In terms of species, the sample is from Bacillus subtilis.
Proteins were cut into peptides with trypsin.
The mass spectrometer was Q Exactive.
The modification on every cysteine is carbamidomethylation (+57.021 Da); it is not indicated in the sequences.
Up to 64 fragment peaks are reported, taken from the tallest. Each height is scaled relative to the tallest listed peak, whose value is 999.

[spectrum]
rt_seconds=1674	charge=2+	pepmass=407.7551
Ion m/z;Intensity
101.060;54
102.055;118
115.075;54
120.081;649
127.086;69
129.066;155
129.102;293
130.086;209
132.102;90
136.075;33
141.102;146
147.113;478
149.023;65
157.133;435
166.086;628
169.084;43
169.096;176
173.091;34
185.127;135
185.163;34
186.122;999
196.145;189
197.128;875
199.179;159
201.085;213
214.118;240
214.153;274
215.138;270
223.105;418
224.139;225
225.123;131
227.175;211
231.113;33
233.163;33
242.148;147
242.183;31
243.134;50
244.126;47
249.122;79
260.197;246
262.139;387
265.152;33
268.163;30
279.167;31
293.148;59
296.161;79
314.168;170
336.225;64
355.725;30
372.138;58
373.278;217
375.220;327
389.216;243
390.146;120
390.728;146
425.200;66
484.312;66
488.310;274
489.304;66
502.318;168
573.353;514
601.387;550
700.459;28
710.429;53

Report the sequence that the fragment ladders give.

Precursor m/z 407.7551 at 2+ works out to 813.496 Da neutral mass.

y series read C-terminus first; origin at water plus a proton (19.018):
y1 147.113: +128.095 = K
y2 262.139: +115.026 = D
y3 375.220: +113.081 = L/I
y4 488.310: +113.090 = L/I
y5 601.387: +113.077 = L/I
y6 700.459: +99.072 = V
From the last y ion up to MH+: 114.04 = N

NVLLIDK is the matched peptide, and its calculated mass is 813.496 Da. Note that the steps do not separate L from I.

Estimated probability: 0.99
Ions assigned: [(147.113, "y1"), (262.139, "y2"), (375.220, "y3"), (488.310, "y4"), (601.387, "y5"), (700.459, "y6"), (214.118, "b2"), (129.102, "y1-H2O"), (130.086, "y1-NH3"), (244.126, "y2-H2O"), (186.122, "a2")]